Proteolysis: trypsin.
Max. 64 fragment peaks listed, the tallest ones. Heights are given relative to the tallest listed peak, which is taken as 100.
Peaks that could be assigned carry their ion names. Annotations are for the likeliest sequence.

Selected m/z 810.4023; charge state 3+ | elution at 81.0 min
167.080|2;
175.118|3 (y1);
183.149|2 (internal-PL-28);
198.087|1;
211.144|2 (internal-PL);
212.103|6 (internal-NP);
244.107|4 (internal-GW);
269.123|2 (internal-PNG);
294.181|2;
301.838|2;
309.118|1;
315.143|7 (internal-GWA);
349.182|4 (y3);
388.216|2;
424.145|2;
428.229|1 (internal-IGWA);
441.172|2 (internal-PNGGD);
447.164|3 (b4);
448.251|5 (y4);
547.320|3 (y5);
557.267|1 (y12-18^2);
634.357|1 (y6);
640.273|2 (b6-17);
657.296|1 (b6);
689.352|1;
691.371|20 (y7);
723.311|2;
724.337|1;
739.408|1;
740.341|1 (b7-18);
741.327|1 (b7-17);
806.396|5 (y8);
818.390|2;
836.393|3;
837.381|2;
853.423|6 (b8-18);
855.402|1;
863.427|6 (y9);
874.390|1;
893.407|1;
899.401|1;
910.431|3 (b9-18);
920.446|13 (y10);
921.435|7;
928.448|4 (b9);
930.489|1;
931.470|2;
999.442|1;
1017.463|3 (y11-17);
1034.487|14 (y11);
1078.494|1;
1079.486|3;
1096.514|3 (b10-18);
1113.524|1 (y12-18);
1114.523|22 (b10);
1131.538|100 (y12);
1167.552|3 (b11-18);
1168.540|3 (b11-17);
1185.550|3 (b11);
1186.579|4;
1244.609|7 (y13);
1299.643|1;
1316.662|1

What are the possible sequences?
1) MSNNPLTIGWALPNGGDGSVVSSR (almost certain, 99%)

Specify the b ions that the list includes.
b4, b6, b9, b10 and b11.

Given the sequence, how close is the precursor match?
The calculated value is m/z 810.4008, and the resulting error is +1.9 ppm.